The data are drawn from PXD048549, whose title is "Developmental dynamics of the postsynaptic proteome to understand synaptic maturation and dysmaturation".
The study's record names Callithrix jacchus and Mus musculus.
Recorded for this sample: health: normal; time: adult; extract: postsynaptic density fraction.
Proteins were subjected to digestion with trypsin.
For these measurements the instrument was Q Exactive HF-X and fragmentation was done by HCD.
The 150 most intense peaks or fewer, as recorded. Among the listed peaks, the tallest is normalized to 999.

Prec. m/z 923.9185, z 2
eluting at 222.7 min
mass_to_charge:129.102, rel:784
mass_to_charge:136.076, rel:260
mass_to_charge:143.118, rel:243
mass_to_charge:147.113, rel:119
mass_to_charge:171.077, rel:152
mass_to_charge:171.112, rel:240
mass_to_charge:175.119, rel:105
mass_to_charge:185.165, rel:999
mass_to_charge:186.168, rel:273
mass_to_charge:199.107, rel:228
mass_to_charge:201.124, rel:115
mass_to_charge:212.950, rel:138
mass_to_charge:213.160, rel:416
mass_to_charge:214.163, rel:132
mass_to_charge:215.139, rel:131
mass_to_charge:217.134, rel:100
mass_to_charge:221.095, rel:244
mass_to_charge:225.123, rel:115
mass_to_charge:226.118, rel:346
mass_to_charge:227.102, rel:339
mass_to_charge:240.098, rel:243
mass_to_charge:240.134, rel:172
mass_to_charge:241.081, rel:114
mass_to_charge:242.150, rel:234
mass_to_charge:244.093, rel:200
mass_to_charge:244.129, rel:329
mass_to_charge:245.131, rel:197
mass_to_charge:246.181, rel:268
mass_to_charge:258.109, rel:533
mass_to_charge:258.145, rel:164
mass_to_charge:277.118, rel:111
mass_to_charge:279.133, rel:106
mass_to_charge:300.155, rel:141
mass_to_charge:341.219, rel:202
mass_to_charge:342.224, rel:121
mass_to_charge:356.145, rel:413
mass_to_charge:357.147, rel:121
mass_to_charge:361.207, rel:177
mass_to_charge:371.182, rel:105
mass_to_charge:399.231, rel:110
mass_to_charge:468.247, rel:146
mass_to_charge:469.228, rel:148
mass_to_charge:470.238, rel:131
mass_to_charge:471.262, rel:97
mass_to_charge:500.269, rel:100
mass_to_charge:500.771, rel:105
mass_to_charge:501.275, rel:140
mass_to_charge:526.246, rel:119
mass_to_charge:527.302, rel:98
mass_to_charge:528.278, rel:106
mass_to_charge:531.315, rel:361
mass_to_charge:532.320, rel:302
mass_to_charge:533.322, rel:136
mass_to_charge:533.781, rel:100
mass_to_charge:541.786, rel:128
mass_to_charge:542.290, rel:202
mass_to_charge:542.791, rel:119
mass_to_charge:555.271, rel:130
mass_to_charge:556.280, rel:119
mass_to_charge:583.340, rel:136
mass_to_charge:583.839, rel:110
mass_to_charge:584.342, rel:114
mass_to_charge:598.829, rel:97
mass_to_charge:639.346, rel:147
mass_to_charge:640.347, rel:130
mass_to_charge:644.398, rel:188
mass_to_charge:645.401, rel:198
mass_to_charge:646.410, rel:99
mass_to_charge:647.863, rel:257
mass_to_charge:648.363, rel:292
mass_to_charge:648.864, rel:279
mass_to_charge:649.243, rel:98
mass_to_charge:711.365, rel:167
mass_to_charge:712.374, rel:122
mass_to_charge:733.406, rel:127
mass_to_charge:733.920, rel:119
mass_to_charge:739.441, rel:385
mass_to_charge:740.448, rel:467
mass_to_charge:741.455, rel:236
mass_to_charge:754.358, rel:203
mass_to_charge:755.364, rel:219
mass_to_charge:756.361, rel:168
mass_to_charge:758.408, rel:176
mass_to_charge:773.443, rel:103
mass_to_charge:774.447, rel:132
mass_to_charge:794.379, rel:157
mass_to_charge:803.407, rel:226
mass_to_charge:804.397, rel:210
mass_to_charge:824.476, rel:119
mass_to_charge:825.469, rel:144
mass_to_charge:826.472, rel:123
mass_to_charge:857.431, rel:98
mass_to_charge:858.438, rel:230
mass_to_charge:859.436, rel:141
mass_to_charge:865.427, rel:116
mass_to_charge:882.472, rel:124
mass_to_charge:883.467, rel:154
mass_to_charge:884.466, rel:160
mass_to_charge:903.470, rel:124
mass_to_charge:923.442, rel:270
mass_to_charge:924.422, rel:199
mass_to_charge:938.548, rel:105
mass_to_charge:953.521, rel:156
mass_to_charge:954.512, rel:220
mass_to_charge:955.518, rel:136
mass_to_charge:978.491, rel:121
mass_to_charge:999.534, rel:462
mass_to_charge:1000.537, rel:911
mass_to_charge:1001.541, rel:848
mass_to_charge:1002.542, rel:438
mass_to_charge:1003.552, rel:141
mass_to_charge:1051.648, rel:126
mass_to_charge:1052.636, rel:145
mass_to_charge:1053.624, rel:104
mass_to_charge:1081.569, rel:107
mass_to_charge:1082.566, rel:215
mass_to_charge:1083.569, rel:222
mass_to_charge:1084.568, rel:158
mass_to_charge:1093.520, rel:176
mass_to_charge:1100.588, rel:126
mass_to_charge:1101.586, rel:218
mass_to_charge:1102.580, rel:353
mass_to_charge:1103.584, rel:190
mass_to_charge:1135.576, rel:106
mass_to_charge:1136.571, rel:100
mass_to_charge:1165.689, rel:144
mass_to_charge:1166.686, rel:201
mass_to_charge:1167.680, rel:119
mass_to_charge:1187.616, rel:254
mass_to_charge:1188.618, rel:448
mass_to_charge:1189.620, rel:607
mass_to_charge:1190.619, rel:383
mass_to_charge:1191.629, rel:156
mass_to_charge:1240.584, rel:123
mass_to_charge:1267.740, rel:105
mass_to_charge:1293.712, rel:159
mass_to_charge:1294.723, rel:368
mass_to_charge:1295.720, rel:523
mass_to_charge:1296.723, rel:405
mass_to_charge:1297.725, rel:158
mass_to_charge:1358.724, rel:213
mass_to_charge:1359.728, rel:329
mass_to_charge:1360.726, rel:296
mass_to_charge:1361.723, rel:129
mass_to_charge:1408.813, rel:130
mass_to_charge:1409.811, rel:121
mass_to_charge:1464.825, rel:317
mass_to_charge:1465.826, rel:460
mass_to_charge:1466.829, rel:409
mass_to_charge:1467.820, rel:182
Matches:
1. EKLC(+58.01)YVALDFEQEMA: 65%
2. another sequence or form: 35%
Observed mass: 1845.822 Da
Assigned peaks: immonium Y (136.076) | y2 (221.095) | b2-H2O (240.134) | b2 (258.145) | b6 (794.379) | b7 (865.427) | b8 (978.491) | b9 (1093.520) | b10 (1240.584)